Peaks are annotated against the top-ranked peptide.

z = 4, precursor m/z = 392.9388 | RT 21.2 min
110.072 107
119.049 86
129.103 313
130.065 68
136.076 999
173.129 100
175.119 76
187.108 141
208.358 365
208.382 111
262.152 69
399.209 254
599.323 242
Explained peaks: imm(H) at 110.072, imm(Y) at 136.076, y1 at 175.119, internal VS at 187.108, y2 at 262.152, y3 at 399.209, y5 at 599.323
Best match: DGKYYEDVSIHSR
Match confidence: 90%
Next best: none
Intensity explained: 64%
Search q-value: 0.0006
From protein: Venom protein (A0A646QDU8)
Precursor neutral mass: 1567.726 Da
Order not fixed by the main ion series: D1-V8, S9-I10

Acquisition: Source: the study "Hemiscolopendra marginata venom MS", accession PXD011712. Sample organism: Hemiscolopendra marginata. Conditions of this sample: material: whole venom; treatment: spiked with E. coli protein standards. Digestion enzyme: trypsin. Tandem mass spectra were obtained on Q Exactive.